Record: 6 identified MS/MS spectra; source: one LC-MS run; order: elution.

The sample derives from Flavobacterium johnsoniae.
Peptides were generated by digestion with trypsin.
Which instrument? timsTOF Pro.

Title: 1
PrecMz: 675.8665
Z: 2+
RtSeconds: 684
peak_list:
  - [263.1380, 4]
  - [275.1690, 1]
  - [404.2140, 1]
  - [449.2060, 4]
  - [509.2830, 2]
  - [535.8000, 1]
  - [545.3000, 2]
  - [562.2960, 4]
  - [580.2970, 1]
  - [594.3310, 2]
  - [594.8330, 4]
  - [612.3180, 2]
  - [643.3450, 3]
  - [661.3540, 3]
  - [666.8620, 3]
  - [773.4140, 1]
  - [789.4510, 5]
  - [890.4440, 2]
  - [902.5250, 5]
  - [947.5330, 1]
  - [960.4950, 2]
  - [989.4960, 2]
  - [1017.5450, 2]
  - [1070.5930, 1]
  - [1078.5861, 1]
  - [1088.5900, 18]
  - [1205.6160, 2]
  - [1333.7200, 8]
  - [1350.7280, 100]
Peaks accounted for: 275.17 -> y(2); 404.21 -> y(3); 661.35 -> y(5); 789.45 -> y(6); 902.53 -> y(7); 1017.55 -> y(8); 509.28 -> y(8)++; 1088.59 -> y(9); 594.33 -> y(10)++; 263.14 -> b(2); 449.21 -> b(4); 562.30 -> b(5); 947.53 -> b(8); 643.35 -> y(5)-H2O; 1070.59 -> y(9)-H2O; 535.80 -> y(9)-H2O++; 666.86 -> precursor-H2O++; 1350.73 -> precursor
Candidates, best first: {"YVADIKKEEQK": "confident, 99%"}
Precursor mass error: -0.5 ppm; Intensity explained: 86%; Cleavages seen: 8 of 10; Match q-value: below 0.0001; Species: Flavobacterium johnsoniae

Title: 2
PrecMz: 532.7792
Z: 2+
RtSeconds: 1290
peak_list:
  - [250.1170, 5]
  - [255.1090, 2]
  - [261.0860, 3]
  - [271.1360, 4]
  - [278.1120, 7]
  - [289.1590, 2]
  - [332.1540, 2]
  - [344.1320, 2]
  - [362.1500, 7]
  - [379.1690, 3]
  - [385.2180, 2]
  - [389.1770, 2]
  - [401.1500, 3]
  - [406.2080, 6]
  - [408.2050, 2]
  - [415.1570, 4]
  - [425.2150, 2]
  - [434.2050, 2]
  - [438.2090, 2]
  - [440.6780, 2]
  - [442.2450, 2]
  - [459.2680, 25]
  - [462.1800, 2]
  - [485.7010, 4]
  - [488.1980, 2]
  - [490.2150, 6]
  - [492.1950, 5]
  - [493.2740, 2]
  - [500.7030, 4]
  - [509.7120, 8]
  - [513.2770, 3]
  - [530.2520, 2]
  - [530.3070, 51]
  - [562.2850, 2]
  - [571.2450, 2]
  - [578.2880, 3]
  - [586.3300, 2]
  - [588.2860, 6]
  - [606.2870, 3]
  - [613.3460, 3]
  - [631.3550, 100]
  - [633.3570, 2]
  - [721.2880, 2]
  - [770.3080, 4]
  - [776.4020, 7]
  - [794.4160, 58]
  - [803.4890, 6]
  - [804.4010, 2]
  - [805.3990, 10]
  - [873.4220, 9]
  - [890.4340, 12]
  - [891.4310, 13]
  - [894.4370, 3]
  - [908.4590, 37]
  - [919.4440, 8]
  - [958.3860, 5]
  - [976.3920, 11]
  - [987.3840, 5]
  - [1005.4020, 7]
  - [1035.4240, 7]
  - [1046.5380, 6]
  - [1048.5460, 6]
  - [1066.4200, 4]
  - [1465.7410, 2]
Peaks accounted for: 289.16 -> y(2); 459.27 -> y(4); 530.31 -> y(5); 631.36 -> y(6); 794.42 -> y(7); 908.46 -> y(8); 271.14 -> b(3); 434.21 -> b(4); 606.29 -> b(6); 776.40 -> b(8); 890.43 -> b(9); 385.22 -> y(3)-NH3; 442.25 -> y(4)-NH3; 513.28 -> y(5)-NH3; 613.35 -> y(6)-H2O; 891.43 -> y(8)-NH3; 588.29 -> b(6)-H2O; 873.42 -> b(9)-NH3; 406.21 -> a(4); 250.12 -> internal-NY-CO; 278.11 -> internal-NY
Candidates, best first: {"GVNYTAGLNR": "confident, 99%"}
Precursor mass error: +2.6 ppm; Intensity explained: 68%; Cleavages seen: 7 of 9; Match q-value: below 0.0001; Species: Flavobacterium johnsoniae

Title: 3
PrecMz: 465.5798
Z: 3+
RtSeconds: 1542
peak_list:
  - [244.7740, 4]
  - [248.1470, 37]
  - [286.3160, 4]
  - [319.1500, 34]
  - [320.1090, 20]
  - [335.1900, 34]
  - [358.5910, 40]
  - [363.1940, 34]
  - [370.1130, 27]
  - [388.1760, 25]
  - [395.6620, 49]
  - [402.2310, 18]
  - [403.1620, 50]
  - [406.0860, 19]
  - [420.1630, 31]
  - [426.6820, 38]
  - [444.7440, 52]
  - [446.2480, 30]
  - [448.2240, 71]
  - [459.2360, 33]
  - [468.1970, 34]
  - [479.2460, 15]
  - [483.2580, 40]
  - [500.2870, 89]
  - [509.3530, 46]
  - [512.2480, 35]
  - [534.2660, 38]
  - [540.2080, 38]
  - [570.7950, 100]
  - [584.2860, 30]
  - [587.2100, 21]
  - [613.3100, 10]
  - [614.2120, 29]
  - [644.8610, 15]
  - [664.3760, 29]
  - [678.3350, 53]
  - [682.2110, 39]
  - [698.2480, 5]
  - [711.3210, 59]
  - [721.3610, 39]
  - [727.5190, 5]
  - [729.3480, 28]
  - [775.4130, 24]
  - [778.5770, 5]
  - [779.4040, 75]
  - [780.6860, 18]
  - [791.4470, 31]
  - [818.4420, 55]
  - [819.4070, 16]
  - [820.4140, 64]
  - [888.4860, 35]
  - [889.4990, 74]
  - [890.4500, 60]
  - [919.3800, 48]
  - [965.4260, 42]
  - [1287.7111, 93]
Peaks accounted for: 500.29 -> y(4); 791.45 -> y(6); 888.49 -> y(7); 444.74 -> y(7)++; 448.22 -> b(7)++; 483.26 -> y(4)-NH3
Candidates, best first: {"YTEIPKYPEVR": "fairly confident, 85%", "none of these": "doubtful, 15%"}
Precursor mass error: -4.7 ppm; Intensity explained: 15%; Cleavages seen: 3 of 10; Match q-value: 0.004; Species: Flavobacterium johnsoniae

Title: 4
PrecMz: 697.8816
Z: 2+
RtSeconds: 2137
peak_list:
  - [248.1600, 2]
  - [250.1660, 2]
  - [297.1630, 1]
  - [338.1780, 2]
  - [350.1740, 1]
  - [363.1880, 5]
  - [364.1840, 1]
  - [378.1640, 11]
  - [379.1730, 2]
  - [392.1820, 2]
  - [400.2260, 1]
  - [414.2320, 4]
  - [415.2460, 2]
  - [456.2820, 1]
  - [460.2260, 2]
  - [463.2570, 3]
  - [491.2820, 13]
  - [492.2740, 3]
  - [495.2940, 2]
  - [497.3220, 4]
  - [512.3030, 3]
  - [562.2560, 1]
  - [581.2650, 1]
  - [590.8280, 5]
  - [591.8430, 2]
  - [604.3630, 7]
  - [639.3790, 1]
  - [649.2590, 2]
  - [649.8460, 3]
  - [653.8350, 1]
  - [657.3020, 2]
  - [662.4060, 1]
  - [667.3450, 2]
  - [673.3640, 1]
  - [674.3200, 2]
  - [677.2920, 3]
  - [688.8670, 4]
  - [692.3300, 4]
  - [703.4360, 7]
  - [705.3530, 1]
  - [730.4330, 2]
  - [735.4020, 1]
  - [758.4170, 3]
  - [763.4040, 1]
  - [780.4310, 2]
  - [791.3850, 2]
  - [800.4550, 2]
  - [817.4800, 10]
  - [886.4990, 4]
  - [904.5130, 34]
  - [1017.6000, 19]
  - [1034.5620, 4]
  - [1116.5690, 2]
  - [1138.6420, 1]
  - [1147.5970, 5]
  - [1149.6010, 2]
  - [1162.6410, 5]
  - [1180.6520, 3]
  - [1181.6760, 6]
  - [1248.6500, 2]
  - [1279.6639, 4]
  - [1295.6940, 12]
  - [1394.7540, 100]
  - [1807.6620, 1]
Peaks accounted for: 248.16 -> y(2); 363.19 -> y(3); 491.28 -> y(4); 604.36 -> y(5); 703.44 -> y(6); 817.48 -> y(7); 904.51 -> y(8); 1017.60 -> y(9); 1180.65 -> y(10); 590.83 -> y(10)++; 1295.69 -> y(11); 378.16 -> b(3); 692.33 -> b(6); 791.39 -> b(7); 1147.60 -> b(10); 1248.65 -> b(11); 800.46 -> y(7)-NH3; 886.50 -> y(8)-H2O; 1162.64 -> y(10)-H2O; 674.32 -> b(6)-H2O; 350.17 -> a(3); 763.40 -> a(7); 688.87 -> precursor-H2O++; 1394.75 -> precursor; 364.18 -> internal-YLS; 392.18 -> internal-DYL; 414.23 -> internal-LSNV; 456.28 -> internal-VLKD
Candidates, best first: {"VDYLSNVLKDTK": "confident, 99%"}
Precursor mass error: +2.4 ppm; Intensity explained: 78%; Cleavages seen: 11 of 11; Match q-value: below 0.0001; Species: Flavobacterium johnsoniae

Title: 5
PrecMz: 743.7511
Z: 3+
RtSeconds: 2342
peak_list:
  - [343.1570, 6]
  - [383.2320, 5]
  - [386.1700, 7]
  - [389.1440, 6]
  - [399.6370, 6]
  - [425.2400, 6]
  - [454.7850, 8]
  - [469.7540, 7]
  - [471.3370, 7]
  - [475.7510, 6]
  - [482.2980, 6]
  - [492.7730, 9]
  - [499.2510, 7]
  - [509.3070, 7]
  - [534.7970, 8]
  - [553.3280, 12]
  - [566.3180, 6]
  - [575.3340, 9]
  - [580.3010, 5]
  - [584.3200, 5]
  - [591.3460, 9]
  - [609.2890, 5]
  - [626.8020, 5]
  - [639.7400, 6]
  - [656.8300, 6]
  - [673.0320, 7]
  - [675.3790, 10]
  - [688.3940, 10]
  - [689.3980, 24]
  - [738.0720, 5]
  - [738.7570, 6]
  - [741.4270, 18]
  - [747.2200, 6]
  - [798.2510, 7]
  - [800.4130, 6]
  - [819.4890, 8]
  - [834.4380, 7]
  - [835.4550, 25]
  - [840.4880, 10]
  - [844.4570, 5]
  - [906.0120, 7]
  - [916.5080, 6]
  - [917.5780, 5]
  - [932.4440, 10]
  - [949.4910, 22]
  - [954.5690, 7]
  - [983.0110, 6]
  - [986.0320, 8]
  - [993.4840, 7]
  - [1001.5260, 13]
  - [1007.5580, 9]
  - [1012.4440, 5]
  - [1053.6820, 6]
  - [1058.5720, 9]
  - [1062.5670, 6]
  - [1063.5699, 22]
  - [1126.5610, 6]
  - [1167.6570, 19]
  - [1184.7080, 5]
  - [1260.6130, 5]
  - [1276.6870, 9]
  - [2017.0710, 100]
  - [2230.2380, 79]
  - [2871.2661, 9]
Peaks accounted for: 471.34 -> y(4); 688.39 -> y(6); 835.46 -> y(7); 949.49 -> y(8); 1062.57 -> y(9); 1276.69 -> y(11); 2017.07 -> y(18); 673.03 -> y(18)+++; 1058.57 -> y(19)++; 840.49 -> b(8); 1167.66 -> b(11); 580.30 -> y(10)-H2O++; 906.01 -> y(16)-H2O++; 383.23 -> b(4)-H2O; 482.30 -> b(5)-H2O; 575.33 -> b(11)-H2O++; 689.40 -> b(13)-NH3++; 738.07 -> precursor-NH3+++; 425.24 -> internal-PDLV
Candidates, best first: {"IVSTVKPDLVDINFGC(+57.02)PVKK": "fairly confident, 90%"}
Precursor mass error: +3.4 ppm; Intensity explained: 41%; Cleavages seen: 9 of 19; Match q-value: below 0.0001

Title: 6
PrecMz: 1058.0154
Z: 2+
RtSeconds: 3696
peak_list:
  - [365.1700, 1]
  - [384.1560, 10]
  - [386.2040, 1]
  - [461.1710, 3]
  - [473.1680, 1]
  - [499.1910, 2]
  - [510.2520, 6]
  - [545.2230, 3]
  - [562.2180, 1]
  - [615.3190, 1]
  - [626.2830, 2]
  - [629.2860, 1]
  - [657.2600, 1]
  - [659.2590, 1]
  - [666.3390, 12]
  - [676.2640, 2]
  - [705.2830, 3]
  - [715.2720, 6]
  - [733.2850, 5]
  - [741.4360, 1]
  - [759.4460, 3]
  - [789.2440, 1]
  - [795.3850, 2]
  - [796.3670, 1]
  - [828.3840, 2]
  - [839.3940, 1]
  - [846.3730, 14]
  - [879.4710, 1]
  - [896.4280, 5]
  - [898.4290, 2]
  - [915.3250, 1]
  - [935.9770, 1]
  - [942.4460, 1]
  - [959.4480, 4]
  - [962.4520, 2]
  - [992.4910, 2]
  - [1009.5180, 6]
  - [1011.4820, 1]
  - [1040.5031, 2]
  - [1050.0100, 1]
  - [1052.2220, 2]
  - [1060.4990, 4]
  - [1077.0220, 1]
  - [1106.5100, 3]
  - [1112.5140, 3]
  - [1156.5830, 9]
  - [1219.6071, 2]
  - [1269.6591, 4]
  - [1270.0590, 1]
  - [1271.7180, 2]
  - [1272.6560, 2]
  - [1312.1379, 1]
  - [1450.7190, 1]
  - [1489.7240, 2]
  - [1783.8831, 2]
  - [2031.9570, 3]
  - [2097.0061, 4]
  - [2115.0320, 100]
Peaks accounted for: 510.25 -> y(4); 666.34 -> y(6); 795.39 -> y(7); 896.43 -> y(8); 1009.52 -> y(9); 1156.58 -> y(10); 1269.66 -> y(11); 1783.88 -> y(17); 992.49 -> y(19)++; 461.17 -> b(4); 562.22 -> b(5); 676.26 -> b(7); 733.29 -> b(8); 846.37 -> b(9); 959.45 -> b(10); 1106.51 -> b(11); 1219.61 -> b(12); 715.27 -> b(8)-H2O; 705.28 -> a(8); 2115.03 -> precursor
Candidates, best first: {"MAEETGGGILFITEGVFGMR": "confident, 99%"}
Precursor mass error: -0.7 ppm; Intensity explained: 72%; Cleavages seen: 13 of 19; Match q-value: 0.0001